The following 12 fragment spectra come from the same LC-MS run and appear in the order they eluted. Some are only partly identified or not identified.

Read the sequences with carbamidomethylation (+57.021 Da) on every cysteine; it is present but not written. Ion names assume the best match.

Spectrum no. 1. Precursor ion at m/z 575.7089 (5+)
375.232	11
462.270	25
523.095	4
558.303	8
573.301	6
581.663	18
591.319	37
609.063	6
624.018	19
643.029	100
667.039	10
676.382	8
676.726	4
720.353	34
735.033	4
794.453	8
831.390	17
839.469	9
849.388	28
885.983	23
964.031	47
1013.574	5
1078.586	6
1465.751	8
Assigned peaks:
- 375.232: y3+
- 462.270: y4+
- 591.319: y5+
- 720.353: y6+
- 849.388: y7+
- 794.453: b7+
- 885.983: b16++
- 624.018: b17+++
- 964.031: b18++
- 643.029: b18+++
- 1013.574: b19++
- 573.301: y5-H2O+
- 831.390: y7-H2O+
Leading candidate: HLKESAKPPQQRPSSVVGVEEESSIR - probable
PTMs: none
Error: +3.0 ppm
Bonds covered: 9 of 25
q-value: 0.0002

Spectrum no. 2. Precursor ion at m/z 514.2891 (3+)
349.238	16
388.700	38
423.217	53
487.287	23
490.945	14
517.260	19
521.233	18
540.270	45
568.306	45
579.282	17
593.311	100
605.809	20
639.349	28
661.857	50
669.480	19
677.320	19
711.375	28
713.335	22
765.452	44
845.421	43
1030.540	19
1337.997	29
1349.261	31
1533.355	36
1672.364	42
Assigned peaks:
- 765.452: y7+
- 593.311: y11++
- 568.306: b6+
- 639.349: b7+
- 388.700: b8++
- 605.809: b12++
- 540.270: b11-H2O++
Leading candidate: AGVKPDAHAYSILAK - probable
PTMs: none
Error: +2.9 ppm
Bonds covered: 5 of 14
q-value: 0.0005

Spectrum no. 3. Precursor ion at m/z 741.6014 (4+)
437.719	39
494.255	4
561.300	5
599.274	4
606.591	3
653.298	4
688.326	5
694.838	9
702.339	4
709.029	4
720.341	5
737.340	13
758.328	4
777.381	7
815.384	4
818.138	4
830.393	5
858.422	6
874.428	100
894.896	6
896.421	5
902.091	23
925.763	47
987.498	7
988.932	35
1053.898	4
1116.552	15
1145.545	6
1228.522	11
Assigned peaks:
- 561.300: y4+
- 777.381: y6+
- 874.428: y7+
- 437.719: y7++
- 987.498: y8+
- 494.255: y8++
- 1116.552: y9+
- 830.393: y14++
- 902.091: y22+++
- 925.763: y23+++
- 988.932: b17++
- 737.340: parent-NH3++++
Leading candidate: STADEEEERKEVSEEVEIPSEKEER - probable
PTMs: none
Error: +8.0 ppm
Bonds covered: 8 of 24
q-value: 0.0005

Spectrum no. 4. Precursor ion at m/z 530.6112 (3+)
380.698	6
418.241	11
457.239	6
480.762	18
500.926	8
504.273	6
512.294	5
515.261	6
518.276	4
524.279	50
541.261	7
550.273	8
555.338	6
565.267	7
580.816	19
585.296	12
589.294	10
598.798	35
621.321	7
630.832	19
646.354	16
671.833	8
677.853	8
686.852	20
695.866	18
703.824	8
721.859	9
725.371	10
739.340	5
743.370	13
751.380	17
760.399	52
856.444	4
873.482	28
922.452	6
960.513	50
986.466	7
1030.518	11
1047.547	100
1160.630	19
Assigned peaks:
- 418.241: y3+
- 646.354: y5+
- 760.399: y6+
- 380.698: y6++
- 873.482: y7+
- 960.513: y8+
- 480.762: y8++
- 1047.547: y9+
- 524.279: y9++
- 1160.630: y10+
- 580.816: y10++
- 695.866: y12++
- 743.370: y6-NH3+
- 1030.518: y9-NH3+
- 686.852: y12-H2O++
- 751.380: y13-NH3++
Leading candidate: AQETLSSLNDLKDR - confident
PTMs: none
Error: +3.8 ppm
Bonds covered: 8 of 13
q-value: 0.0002

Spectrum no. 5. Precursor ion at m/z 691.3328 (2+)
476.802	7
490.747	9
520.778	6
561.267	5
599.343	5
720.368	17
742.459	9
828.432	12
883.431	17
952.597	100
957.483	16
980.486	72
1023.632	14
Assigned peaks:
- 720.368: y7+
- 883.431: y8+
- 980.486: y9+
- 490.747: y9++
- 561.267: internal-PYGSGV
Leading candidate: TNWPYGSGVWSK - probable
PTMs: none
Error: +3.5 ppm
Bonds covered: 3 of 11
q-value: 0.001

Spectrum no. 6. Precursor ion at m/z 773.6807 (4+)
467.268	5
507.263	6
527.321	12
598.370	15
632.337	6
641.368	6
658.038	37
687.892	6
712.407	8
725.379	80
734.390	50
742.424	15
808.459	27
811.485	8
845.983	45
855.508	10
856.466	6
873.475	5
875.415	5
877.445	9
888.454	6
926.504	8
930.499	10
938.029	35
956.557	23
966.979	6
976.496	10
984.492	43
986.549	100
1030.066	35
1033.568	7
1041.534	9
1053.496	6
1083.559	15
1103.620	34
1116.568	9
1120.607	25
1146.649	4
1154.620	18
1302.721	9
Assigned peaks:
- 598.370: y6+
- 712.407: y7+
- 811.485: y8+
- 926.504: y9+
- 1041.534: y10+
- 1154.620: y11+
- 845.983: y16++
- 938.029: y18++
- 986.549: y19++
- 658.038: y19+++
- 1030.066: y20++
- 527.321: b5+
- 808.459: b8+
- 1033.568: b10+
- 1120.607: b11+
Leading candidate: KLDVAPPSPQSPPSPPTLKLDDVNPVGLGR - probable
PTMs: none
Error: +7.2 ppm
Bonds covered: 12 of 29
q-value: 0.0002

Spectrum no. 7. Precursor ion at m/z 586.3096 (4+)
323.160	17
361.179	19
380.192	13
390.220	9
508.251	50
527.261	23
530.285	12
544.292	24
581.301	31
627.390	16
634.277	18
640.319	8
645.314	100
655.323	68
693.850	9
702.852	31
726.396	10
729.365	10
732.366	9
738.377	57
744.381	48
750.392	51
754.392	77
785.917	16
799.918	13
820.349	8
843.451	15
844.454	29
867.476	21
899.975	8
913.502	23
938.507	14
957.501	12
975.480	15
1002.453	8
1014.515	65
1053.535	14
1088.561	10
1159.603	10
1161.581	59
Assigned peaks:
- 361.179: y3+
- 508.251: y4+
- 645.314: y5+
- 323.160: y5++
- 744.381: y6+
- 843.451: y7+
- 957.501: y8+
- 1014.515: y9+
- 1161.581: y10+
- 581.301: y10++
- 702.852: y12++
- 738.377: y13++
- 530.285: y14+++
- 844.454: y15++
- 380.192: b3+
- 527.261: b4+
- 655.323: b5+
- 754.392: b6+
- 867.476: b7+
- 938.507: b8+
- 1053.535: b9+
- 750.392: b13++
- 799.918: b14++
- 693.850: y12-H2O++
- 729.365: y13-H2O++
- 785.917: y14-H2O++
- 899.975: y16-NH3++
- 726.396: a6+
Leading candidate: HIEFQVLADKFGNVVHFGER - confident
PTMs: none
Error: +5.3 ppm
Bonds covered: 15 of 19
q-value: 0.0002

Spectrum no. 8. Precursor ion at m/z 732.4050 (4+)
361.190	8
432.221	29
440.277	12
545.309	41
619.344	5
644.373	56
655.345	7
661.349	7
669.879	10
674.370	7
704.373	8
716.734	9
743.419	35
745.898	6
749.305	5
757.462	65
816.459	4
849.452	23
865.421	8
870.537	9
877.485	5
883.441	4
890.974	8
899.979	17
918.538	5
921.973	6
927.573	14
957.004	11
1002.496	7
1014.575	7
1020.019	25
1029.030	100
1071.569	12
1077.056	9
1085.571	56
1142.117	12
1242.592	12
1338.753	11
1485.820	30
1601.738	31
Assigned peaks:
- 361.190: y3+
- 432.221: y4+
- 545.309: y5+
- 644.373: y6+
- 757.462: y7+
- 870.537: y8+
- 927.573: y9+
- 1014.575: y10+
- 1338.753: b11+
- 669.879: b11++
- 1485.820: b12+
- 743.419: b12++
- 849.452: b14++
- 899.979: b15++
- 957.004: b16++
- 1029.030: b18++
- 1085.571: b19++
- 1142.117: b20++
- 890.974: b15-H2O++
- 1020.019: b18-H2O++
- 1077.056: b19-NH3++
Leading candidate: ITIKPQTDRWVFPDTNSGIIVLAEGR - probable
PTMs: none
Error: +6.7 ppm
Bonds covered: 12 of 25
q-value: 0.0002

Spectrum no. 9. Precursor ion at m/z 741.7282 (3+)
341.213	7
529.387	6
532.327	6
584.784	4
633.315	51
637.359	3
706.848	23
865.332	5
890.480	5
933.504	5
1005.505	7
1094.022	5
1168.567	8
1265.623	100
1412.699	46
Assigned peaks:
- 529.387: y4+
- 890.480: y7+
- 1005.505: y8+
- 1168.567: y9+
- 584.784: y9++
- 1265.623: y10+
- 633.315: y10++
- 1412.699: y11+
- 706.848: y11++
Leading candidate: AASLQNLIFPYDDMDKLIR - probable
PTMs: none
Error: +10.0 ppm
Bonds covered: 6 of 18
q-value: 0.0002

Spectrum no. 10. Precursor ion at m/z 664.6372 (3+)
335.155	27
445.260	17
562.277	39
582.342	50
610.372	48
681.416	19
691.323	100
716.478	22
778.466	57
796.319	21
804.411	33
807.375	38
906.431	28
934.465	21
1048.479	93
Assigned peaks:
- 335.155: y2+
- 562.277: y4+
- 691.323: y5+
- 804.411: y6+
- 1048.479: y8+
Leading candidate: YYGGNEFIDEIENLCR - probable
PTMs: only the fixed ones
Error: +8.4 ppm
Bonds covered: 5 of 15
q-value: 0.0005

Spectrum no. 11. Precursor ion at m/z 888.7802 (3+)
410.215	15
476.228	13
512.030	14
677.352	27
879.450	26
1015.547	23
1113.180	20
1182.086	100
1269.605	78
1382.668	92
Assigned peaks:
- 879.450: y8+
- 1269.605: y12+
- 1382.668: y13+
- 1182.086: y22++
Leading candidate: LSTPSFGDLNHLISATMSGVTCSLR - possible

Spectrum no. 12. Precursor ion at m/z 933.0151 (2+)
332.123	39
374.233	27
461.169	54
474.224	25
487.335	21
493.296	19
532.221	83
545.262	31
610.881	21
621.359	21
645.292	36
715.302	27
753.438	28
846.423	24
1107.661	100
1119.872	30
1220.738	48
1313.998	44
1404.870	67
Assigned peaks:
- 374.233: y4+
- 753.438: y7+
- 1107.661: y10+
- 1220.738: y11+
- 610.881: y11++
- 1404.870: y13+
- 332.123: b3+
- 461.169: b4+
- 645.292: b6+
Leading candidate: [+42.0106]-SAMEALILQLHEIGAVK - probable
PTMs: acetylation on the N-terminus
Error: +1.5 ppm
Bonds covered: 6 of 16
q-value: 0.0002

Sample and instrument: In terms of species, the sample is from Arabidopsis thaliana. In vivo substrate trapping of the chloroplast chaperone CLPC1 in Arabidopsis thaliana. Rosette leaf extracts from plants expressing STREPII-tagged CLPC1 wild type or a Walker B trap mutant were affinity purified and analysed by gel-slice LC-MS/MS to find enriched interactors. Strep-Tactin XT affinity purification, SDS-PAGE, 6 gel slices per lane, in-gel trypsin digestion, nanoLC C18 100 min gradient, Q Exactive data-dependent MS/MS. The sample: material: rosette leaf, StrepTactin affinity eluate. Digestion was done with trypsin. MS used: Q Exactive.